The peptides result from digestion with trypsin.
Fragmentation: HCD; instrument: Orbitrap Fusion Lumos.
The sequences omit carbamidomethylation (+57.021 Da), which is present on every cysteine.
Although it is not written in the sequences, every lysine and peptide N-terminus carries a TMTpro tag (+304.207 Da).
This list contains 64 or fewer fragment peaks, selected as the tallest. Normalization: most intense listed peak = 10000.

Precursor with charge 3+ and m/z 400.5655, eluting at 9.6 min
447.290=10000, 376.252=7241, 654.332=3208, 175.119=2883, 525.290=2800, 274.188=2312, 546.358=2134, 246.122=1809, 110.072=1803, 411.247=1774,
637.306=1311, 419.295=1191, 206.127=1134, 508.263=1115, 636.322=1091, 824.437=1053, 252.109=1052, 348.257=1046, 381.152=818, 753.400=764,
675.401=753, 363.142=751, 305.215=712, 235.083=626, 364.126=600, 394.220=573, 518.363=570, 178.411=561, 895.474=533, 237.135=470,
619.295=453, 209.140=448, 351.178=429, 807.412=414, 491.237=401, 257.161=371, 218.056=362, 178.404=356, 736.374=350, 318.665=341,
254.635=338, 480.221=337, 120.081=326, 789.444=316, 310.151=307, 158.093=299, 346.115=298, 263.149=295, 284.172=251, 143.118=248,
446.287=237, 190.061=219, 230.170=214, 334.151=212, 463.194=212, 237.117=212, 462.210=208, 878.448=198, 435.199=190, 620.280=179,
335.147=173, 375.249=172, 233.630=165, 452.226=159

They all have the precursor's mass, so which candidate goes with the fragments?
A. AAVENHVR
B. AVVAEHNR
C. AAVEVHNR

Choice A, AAVENHVR. Matched ions (b and y): 14 for A, 3 for B and 10 for C.

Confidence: 99%
Fragment ions: 110.072 (immonium H), 158.093 (y(1)-17), 175.119 (y(1)), 206.127 (y(3)^2+), 209.140 (int. HV-28), 237.135 (int. HV), 252.109 (int. NH), 254.635 (y(4)-17^2+), 257.161 (y(2)-17), 263.149 (y(4)^2+), 274.188 (y(2)), 305.215 (whole tag), 318.665 (y(5)-18^2+), 348.257 (a(1)), 351.178 (int. NHV), 363.142 (int. ENH-18), 376.252 (b(1)), 381.152 (int. ENH), 394.220 (y(3)-17), 411.247 (y(3)), 419.295 (a(2)), 447.290 (b(2)), 480.221 (int. VENH), 508.263 (y(4)-17), 518.363 (a(3)), 525.290 (y(4)), 546.358 (b(3)), 636.322 (y(5)-18), 637.306 (y(5)-17), 654.332 (y(5)), 675.401 (b(4)), 736.374 (y(6)-17), 753.400 (y(6)), 789.444 (b(5)), 807.412 (y(7)-17), 824.437 (y(7))